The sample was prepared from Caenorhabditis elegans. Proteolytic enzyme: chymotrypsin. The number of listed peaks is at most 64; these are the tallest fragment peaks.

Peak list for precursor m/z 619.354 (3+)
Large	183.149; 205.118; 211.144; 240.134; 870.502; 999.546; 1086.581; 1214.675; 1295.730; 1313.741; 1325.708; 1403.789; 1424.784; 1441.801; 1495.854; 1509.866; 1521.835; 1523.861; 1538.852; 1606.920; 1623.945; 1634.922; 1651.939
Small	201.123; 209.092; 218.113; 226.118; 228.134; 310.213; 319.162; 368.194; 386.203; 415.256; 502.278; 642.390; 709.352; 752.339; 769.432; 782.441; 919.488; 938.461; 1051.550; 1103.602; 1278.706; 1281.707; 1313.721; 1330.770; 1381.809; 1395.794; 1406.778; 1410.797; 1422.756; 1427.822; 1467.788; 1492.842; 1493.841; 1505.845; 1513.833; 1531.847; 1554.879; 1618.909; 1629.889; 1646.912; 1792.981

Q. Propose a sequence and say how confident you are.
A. KEQKKDLESKVQPIVS [99%]

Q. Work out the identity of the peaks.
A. 183.149 -> internal-PI-CO, 205.118 -> y2, 211.144 -> internal-PI, 226.118 -> internal-QP, 228.134 -> internal-VQ, 240.134 -> b2-H2O, 310.213 -> internal-PIV, 368.194 -> b3-H2O, 386.203 -> b3, 415.256 -> y4, 642.390 -> b5, 870.502 -> b7, 999.546 -> b8, 1086.581 -> b9, 1214.675 -> b10, 1295.730 -> b11-H2O, 1313.741 -> b11, 1424.784 -> b12-NH3, 1441.801 -> b12, 1521.835 -> b13-NH3, 1538.852 -> b13, 1623.945 -> a14, 1634.922 -> b14-NH3, 1651.939 -> b14